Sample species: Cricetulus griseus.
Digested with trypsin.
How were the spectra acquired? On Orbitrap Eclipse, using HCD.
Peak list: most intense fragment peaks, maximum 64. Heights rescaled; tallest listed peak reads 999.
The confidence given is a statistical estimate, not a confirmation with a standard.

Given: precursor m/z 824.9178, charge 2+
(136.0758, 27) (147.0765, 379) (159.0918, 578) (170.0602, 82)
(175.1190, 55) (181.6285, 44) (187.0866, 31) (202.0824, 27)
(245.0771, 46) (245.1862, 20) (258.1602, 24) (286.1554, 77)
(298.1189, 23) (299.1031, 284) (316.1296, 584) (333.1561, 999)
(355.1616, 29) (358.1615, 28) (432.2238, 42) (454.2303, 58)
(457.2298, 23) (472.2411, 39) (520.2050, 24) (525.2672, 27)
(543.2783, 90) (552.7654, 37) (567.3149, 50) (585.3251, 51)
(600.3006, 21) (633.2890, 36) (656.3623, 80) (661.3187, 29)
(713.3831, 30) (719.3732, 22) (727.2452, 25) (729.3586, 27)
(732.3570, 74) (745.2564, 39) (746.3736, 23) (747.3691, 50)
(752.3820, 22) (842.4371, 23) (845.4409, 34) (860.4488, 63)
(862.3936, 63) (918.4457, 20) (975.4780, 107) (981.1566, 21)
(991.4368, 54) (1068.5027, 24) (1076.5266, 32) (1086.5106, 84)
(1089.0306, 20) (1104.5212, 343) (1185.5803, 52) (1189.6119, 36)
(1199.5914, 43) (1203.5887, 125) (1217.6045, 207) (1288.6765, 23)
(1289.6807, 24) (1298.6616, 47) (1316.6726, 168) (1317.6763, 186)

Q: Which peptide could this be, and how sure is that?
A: IPTSSVAGFDELVWQ
How sure: confident

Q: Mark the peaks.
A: {"333.1561": "y2", "316.1296": "y2-17", "159.0918": "immonium W", "147.0765": "y1", "1104.5212": "b11", "1217.6045": "b12", "1317.6763": "b13 M+1", "1316.6726": "b13", "975.4780": "b10", "543.2783": "int(PTSSVA)", "1086.5106": "b11-18", "656.3623": "b7", "286.1554": "int(VW)", "860.4488": "b9", "585.3251": "b6", "567.3149": "b6-18", "1298.6616": "b13-18", "245.0771": "int(DE)", "1199.5914": "b12-18", "432.2238": "y3", "472.2411": "int(PTSSV)", "1189.6119": "a12", "1076.5266": "a11", "713.3831": "b8", "358.1615": "int(DEL)", "1289.6807": "a13 M+1", "258.1602": "int(VW-28)", "457.2298": "int(DELV)", "1288.6765": "a13", "842.4371": "b9-18"}

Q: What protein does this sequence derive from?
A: Protein arginine methyltransferase NDUFAF7 (Ndufaf7, A0A9J7GFV5), residues 446 to 460.

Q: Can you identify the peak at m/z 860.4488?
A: The annotation at m/z 860.4488 is b9, which stands for the first 9 residues (IPTSSVAGF), charge 1+.